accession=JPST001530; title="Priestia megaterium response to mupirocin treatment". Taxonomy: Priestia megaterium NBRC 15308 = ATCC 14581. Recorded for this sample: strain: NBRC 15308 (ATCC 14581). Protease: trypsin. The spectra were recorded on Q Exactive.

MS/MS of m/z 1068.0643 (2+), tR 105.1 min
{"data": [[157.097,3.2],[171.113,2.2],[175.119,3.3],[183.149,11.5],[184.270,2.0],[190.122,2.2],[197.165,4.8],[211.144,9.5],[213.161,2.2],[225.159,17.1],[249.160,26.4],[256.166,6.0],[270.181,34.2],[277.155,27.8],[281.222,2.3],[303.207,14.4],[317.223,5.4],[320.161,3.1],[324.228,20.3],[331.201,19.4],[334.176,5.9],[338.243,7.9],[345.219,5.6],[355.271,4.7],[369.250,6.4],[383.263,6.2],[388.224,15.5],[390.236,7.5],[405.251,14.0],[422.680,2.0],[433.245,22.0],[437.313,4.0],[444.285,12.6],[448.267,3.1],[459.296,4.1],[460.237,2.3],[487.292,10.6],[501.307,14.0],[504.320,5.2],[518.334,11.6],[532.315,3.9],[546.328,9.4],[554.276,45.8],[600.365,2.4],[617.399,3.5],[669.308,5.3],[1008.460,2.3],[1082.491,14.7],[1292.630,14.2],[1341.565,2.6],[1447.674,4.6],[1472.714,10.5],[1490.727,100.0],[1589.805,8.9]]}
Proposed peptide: GVLYLVPTPIGNLEDMTFR (confidence 0.99)
PTMs: none | Formula: C98H155N23O28S | Calculated monoisotopic mass: 2134.1133 Da | Mass error: +0.4 ppm | Explained intensity: 63% | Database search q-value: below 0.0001 | Measured neutral mass: 2134.114 Da | Residues whose order the peaks leave open: G1-V2, P7-T8, P9-I10, G11-E14, M16-F18
Annotation: y1 at 175.119, y4 at 554.276, y5 at 669.308, y9 at 1082.491, y11 at 1292.630, y13 at 1490.727, y14 at 1589.805, b2 at 157.097, b3 at 270.181, b4 at 433.245, b5 at 546.328, y13-H2O at 1472.714, a4 at 405.251, a5 at 518.334, internal IG at 171.113, internal PI-CO at 183.149, internal PI at 211.144, internal VL at 213.161, internal LY-CO at 249.160, internal LY at 277.155, internal LYL at 390.236